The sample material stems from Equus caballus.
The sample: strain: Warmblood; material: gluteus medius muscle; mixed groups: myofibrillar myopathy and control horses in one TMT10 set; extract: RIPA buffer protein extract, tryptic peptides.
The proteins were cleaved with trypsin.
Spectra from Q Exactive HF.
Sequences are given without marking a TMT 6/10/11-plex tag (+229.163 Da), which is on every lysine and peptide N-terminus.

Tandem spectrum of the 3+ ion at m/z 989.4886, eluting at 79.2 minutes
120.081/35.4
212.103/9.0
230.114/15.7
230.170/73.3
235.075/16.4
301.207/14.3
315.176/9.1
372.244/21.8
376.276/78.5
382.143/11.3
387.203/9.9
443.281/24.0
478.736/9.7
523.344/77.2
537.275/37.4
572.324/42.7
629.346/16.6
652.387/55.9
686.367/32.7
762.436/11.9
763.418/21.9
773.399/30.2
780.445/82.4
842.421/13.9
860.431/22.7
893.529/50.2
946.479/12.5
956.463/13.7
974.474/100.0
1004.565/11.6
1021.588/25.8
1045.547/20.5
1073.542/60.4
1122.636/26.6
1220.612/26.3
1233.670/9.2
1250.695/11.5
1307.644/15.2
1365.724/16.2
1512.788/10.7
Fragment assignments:
m/z 376.276: y1
m/z 523.344: y2
m/z 652.387: y3
m/z 780.445: y4
m/z 893.529: y5
m/z 1021.588: y6
m/z 1122.636: y7
m/z 1250.695: y8
m/z 1365.724: y9
m/z 1512.788: y10
m/z 301.207: b1
m/z 372.244: b2
m/z 443.281: b3
m/z 572.324: b4
m/z 629.346: b5
m/z 686.367: b6
m/z 773.399: b7
m/z 860.431: b8
m/z 974.474: b9
m/z 1073.542: b10
m/z 1220.612: b11
m/z 1307.644: b12
m/z 762.436: y4-H2O
m/z 763.418: y4-NH3
m/z 1004.565: y6-NH3
m/z 1233.670: y8-NH3
m/z 842.421: b8-H2O
m/z 956.463: b9-H2O
m/z 946.479: a9
m/z 1045.547: a10
m/z 212.103: int. QT-H2O
m/z 230.114: int. QT
m/z 235.075: int. SM[+15.9949]
m/z 382.143: int. FSM[+15.9949]
m/z 120.081: immonium F
m/z 230.170: cleaved tag
Leading candidate: AAAEGGSSNVFSM[+15.9949]FDQTQIQEFK, high
Elemental formula: C124[13C]8H202N30[15N]2O43S
Monoisotopic mass: 2965.4533 Da
Intensity explained: 94%
From protein: Myosin light chain 11 (MYL11, A0A9L0RRT1)
Observed mass: 2965.444 Da
Residues whose order the peaks leave open: none